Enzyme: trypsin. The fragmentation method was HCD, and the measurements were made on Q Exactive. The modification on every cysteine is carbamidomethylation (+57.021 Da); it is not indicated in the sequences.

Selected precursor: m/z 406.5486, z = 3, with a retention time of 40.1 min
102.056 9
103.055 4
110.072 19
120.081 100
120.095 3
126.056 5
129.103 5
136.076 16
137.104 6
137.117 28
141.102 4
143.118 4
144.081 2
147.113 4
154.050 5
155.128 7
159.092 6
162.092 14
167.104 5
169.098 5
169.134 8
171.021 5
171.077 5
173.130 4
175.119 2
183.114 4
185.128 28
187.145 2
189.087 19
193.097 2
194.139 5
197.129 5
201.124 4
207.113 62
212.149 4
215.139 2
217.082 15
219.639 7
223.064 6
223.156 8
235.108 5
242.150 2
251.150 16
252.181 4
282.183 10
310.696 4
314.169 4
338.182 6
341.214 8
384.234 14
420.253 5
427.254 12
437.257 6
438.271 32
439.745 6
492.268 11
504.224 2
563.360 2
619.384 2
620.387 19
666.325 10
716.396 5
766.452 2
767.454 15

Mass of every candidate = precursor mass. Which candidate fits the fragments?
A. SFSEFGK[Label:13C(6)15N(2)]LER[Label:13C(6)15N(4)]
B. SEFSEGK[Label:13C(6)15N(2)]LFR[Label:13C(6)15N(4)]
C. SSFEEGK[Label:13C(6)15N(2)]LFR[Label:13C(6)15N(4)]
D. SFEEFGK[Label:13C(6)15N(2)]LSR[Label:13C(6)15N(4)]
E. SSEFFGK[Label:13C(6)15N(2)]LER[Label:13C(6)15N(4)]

A = SFSEFGK[Label:13C(6)15N(2)]LER[Label:13C(6)15N(4)]. Series b and y, matched ions: 11 for A, 4 for B, 3 for C, 3 for D and 9 for E.

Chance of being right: 0.99
Marked peaks: E immonium = 102.06, F immonium = 120.08, y1 = 185.13, internal SE-CO = 189.09, internal GK[Label:13C(6)15N(2)] = 194.14, a2 = 207.11, internal SE = 217.08, b2 = 235.11, y4²⁺ = 282.18, y5²⁺ = 310.70, y2 = 314.17, y6²⁺ = 384.23, y3 = 427.25, y7-H2O²⁺ = 439.75, y8²⁺ = 492.27, y4 = 563.36, y5 = 620.39, y6 = 767.45